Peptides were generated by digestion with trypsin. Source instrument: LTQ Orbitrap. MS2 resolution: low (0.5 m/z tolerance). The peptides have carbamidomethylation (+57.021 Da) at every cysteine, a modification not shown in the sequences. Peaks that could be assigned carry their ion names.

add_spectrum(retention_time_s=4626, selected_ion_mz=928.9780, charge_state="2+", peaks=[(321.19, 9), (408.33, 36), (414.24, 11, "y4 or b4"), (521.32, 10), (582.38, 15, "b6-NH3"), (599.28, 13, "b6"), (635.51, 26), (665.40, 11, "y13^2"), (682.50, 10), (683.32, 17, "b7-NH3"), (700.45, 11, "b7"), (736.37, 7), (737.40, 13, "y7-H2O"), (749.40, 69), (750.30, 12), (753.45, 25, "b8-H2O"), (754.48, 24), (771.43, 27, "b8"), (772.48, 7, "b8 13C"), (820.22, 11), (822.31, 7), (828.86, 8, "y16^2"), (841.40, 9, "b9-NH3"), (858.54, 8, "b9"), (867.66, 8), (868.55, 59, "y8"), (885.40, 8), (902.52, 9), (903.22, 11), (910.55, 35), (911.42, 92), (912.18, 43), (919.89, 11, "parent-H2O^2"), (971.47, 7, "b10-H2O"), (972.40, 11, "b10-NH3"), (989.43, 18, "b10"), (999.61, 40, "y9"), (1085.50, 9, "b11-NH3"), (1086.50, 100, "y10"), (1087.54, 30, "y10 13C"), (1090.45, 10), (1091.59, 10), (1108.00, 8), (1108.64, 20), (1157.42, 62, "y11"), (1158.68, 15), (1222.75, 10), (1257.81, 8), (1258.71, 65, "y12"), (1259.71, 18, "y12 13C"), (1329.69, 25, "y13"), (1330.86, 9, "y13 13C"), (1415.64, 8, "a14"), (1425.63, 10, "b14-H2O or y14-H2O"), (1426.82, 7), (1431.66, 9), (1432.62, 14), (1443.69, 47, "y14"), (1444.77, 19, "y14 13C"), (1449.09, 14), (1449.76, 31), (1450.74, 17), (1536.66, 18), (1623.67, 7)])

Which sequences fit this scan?
1) VTNVNATASMLNNISSSK(+6) (confidence 99%)

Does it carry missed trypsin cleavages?
Count: 0.

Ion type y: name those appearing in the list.
y8, y9, y10, y11, y12, y13, y14 and y16.